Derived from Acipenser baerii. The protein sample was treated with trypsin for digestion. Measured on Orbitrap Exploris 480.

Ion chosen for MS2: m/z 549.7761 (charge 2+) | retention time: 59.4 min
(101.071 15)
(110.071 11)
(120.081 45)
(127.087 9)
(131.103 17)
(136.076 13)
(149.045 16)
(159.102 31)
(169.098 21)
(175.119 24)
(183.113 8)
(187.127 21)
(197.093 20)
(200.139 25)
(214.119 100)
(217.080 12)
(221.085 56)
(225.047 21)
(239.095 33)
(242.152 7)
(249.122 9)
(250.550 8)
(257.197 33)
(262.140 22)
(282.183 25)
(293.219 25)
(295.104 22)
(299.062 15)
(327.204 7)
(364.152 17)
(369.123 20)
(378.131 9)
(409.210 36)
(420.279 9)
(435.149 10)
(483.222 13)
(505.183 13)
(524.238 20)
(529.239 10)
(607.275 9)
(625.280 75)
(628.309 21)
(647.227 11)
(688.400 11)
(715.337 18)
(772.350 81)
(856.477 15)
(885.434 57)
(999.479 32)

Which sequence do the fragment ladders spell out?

The neutral mass is 1097.538 Da for the 2+ precursor at m/z 549.7761.

The y-ion series, read from the C-terminus, with a start of 19.018 (water plus a proton):
y2 262.140: +243.122 = a gap, perhaps D + K, or R + S
y3 409.210: +147.070 = F
y4 524.238: +115.028 = D
y5 625.280: +101.042 = T
y6 772.350: +147.070 = F
y7 885.434: +113.084 = L/I
y8 999.479: +114.045 = N
From the final y ion to the full peptide (MH+): 99.07 = V

b series | from N-terminus | start H+ (1.007):
b2 214.119: +213.112 = a gap, perhaps G + R, or N + V
b3 327.204: +113.085 = L/I

So far the sequence reads VNLFTDF[243.122 Da], with masses in place of the unread parts. Read L as L or I.

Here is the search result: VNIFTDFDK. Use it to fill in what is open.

243.122: DK, 243.122 by calculation
Total: 1097.539 Da calculated, 1097.538 Da from the precursor.

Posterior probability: 0.99
Peak annotations:
  120.081 immonium F
  197.093 b2-NH3
  214.119 b2
  217.080 int TD
  249.122 int FT
  262.140 y2
  327.204 b3
  364.152 int FTD
  378.131 int DFD
  409.210 y3
  524.238 y4
  607.275 y5-H2O
  625.280 y5
  772.350 y6
  885.434 y7
  999.479 y8